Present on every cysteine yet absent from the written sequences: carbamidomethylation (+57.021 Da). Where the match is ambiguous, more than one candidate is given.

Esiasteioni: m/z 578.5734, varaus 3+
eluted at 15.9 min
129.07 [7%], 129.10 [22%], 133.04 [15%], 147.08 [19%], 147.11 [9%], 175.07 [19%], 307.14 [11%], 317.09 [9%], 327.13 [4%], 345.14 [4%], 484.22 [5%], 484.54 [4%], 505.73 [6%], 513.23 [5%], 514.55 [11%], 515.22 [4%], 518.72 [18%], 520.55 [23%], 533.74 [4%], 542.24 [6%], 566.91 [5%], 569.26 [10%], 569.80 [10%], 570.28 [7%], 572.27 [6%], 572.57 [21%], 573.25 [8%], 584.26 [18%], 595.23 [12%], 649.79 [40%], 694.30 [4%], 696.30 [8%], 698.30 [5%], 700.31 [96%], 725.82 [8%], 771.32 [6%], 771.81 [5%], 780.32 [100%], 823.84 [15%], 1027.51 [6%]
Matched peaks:
ion	m/z
y1	147.11
y2	307.14
y4	595.23
y5	694.30
y8 2+	533.74
y9 2+	584.26
y10 2+	649.79
y11 2+	700.31
y12 2+	780.32
y12 3+	520.55
y13 2+	823.84
b2	175.07
y1-H2O	129.10
y12-H2O 2+	771.32
y12-NH3 2+	771.81
b3-H2O	317.09
a2	147.08
precursor-H2O 3+	572.57
immonium C(cam)	133.04
Putative peptide: SSCTMTRDTVCQCK [firm, 99%]
Modifications: only the fixed ones
Elemental formula: C64H112N22O26S4
Mass error: -1.0 ppm
Backbone bonds with an ion: 10 of 13

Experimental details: Sample details: run type: standard. The fragmentation method was HCD. The peptides are synthetic standards.